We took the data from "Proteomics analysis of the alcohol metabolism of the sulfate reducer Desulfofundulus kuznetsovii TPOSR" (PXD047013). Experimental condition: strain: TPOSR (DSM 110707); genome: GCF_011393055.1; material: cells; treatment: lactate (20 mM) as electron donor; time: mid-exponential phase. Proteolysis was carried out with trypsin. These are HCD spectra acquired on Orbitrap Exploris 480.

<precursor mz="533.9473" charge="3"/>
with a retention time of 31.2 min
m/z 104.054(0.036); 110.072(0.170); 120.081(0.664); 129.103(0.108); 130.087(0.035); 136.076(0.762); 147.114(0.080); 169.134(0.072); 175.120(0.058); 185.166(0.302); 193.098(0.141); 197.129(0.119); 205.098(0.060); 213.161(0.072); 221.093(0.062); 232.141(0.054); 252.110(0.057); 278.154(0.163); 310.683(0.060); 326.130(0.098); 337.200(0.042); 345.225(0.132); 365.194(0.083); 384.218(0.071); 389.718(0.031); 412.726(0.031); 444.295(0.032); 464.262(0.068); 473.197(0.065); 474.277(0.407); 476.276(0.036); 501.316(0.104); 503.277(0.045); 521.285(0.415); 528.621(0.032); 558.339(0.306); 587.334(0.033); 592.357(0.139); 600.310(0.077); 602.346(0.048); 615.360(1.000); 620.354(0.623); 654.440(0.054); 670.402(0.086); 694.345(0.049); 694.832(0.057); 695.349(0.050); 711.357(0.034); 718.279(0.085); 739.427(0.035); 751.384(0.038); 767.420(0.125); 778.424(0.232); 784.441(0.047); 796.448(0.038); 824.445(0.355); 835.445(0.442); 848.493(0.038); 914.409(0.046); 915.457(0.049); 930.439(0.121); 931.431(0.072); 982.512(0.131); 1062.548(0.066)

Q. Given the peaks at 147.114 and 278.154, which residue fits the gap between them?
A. The spacing comes out at 131.040. That corresponds to methionine (M), residue mass 131.040.

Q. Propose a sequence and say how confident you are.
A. VIGMHFMNPVPVMK [almost certain]

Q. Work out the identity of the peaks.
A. Imm-M (104.054); Imm-H (110.072); Imm-F (120.081); y1-H2O (129.103); y1-NH3 (130.087); y1 (147.114); a2 (185.166); b2 (213.161); y2 (278.154); GMH internal (326.130); GMHF internal (473.197); y4 (474.277); y10^2+ (600.310); y6 (670.402); y12^2+ (694.345); y7-NH3 (767.420); y7 (784.441); b8 (930.439); y9 (1062.548)
Probably co-isolated: HGGIVGVFGYGGGVIGR (3+), giving y1 (175.120); y2 (232.141); b3 (252.110); y3 (345.225); b4 (365.194); y4 (444.295); b5 (464.262); y5 (501.316); b6 (521.285); y6 (558.339); y7 (615.360); b7 (620.354); y8 (778.424); b9 (824.445); y9 (835.445); y10 (982.512)